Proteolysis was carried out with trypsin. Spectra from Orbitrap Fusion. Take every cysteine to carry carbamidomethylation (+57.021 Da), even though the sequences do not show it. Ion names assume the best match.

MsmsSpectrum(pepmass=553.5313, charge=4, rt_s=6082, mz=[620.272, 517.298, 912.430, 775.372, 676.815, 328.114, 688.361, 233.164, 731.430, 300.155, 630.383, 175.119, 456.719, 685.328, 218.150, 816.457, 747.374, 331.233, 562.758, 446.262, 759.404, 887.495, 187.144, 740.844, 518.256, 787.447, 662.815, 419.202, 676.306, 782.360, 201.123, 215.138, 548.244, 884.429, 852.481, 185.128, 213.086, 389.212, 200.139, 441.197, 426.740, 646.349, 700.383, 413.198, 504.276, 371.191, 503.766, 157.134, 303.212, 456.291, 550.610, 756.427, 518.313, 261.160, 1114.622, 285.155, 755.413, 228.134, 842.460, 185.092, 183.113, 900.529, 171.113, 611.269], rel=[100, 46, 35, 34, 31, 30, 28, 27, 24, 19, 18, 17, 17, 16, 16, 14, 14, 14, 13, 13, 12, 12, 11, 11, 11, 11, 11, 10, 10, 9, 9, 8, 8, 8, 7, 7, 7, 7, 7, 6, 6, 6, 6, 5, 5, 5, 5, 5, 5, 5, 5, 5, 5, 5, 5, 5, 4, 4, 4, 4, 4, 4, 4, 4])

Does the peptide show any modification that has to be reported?
No, none.

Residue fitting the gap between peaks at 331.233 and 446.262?
That is a gap of 115.029, so it matches aspartate (D) (residue mass 115.027).

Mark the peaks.
218.15: y2 +AK, 331.23: y3 +L, 446.26: y4 +D, 517.30: y5 +A, 630.38: y6 +L, 731.43: y7 +T, 419.20: b3 +RFD, 548.24: b4 +E, 676.31: b6 +AG, 775.37: b7 +V, 912.43: b8 +H, 456.72: b8 2+, 562.76: b10 2+ +PD, 620.27: b11 2+ +D, 676.82: b12 2+ +L, 740.84: b13 2+ +Q, 200.14: y2-H2O, 201.12: y2-NH3, 842.46: y8-NH3, 759.40: y14-H2O 2+, 611.27: b11-H2O 2+, 782.36: b14-H2O 2+, 747.37: a7, 157.13: internal LA-CO, 185.09: internal PD-CO, 185.13: internal LA, 187.14: internal TL-CO, 213.09: internal PD, 215.14: internal TL, 228.13: internal AGV, 300.16: internal LAD, 328.11: internal PDD, 371.19: internal ADLA, 441.20: internal PDDL

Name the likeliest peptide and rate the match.
RFDEAGVHPDDLQTLADLAK [99%]
Likely interfering peptide: FINGLNLAGIEVDRK [z=3] - 261.16: b2, 303.21: y2, 646.35: y5, 816.46: y7, 887.50: y8, 1114.62: y10